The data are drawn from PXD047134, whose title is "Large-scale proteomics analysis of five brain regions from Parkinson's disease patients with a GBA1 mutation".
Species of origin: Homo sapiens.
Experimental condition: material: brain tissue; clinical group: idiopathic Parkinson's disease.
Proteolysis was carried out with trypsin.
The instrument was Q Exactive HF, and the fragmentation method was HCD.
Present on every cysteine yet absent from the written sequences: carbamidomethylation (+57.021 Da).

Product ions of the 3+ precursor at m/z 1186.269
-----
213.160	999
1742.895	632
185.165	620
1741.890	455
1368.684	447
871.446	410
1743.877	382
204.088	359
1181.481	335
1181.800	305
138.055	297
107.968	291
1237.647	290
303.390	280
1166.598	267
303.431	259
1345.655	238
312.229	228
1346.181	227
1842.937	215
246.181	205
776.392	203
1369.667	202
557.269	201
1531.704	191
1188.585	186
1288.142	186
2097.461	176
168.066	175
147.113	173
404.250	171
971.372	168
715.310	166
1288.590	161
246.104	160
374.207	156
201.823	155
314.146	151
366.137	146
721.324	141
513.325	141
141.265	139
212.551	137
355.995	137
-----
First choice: VLVTNGANVNAQSQNGFTPLYMAAQENHLEVVK
Confidence: 90%
Runners-up: none close
Modifications: none | Explained intensity: 49% | Backbone bonds with an ion: 11 of 32 | Residues the ladder does not order: V1-L2, T4-N10, A11-Q12, S13-F17, P19-Y21, A24-V31
Peak assignments: b2 at 213.16, y15 M+1 at 1742.90, a2 at 185.17, y15 at 1741.89, y12 at 1368.68, y15++ at 871.45, y11 at 1237.65, y10 at 1166.60, b3 at 312.23, y16 at 1842.94, y2 at 246.18, y21++ at 1188.59, y23++ at 1288.14, y1 at 147.11, internal PLY at 374.21, internal NAQ at 314.15